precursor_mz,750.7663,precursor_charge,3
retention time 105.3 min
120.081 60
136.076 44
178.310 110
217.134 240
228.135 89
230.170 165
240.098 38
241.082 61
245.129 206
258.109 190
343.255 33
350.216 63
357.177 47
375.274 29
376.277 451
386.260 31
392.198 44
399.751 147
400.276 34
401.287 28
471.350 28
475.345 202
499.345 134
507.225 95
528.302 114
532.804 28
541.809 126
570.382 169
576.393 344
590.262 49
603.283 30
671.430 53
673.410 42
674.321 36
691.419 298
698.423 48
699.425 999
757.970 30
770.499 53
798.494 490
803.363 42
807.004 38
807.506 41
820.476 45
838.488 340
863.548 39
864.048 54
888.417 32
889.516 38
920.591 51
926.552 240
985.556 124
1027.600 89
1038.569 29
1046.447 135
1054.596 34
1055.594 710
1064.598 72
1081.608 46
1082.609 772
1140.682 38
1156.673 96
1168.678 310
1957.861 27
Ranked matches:
1) [+229.1629]-LGVAEVQELPFFDTVK[+229.1629], 0.99
PTMs: a TMT 6/10/11-plex tag on the N-terminus and a TMT 6/10/11-plex tag on K16
Chemical formula: C100[13C]8H170N20[15N]2O29
Mass error: +2.6 ppm
Share of listed intensity explained: 83%
Backbone bonds with an ion: 15 of 15
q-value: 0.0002
Measured neutral mass: 2249.277 Da
Stretches of unproven order: none
Fragment annotation: 120.081 imm. F, 217.134 PF-CO internal, 228.135 VQ internal, 230.170 tag ion, 240.098 QE-H2O internal, 245.129 PF internal, 258.109 QE internal, 343.255 b1, 357.177 EVQ internal, 376.277 y1, 392.198 PFF internal, 400.276 b2, 471.350 a3, 475.345 y2, 499.345 b3, 507.225 PFFD internal, 532.804 y7-H2O(2+), 541.809 y7(2+), 570.382 b4, 576.393 y3, 671.430 a5, 673.410 y4-H2O, 691.419 y4, 699.425 b5, 770.499 a6, 798.494 b6, 820.476 y5-H2O, 838.488 y5, 926.552 b7, 985.556 y6, 1027.600 a8, 1038.569 b8-NH3, 1055.594 b8, 1064.598 y7-H2O, 1082.609 y7, 1140.682 a9, 1168.678 b9

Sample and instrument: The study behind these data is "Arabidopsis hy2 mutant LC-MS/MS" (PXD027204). The sample was prepared from Arabidopsis thaliana. Sample conditions: strain: Col-4; material: seedlings; genotype: wild type; medium: half-strength Murashige and Skoog, 1% sucrose, agar; fraction: 5. Enzymatic digestion was performed using trypsin. Instrument used: Orbitrap Fusion Lumos. Fragmentation used: HCD.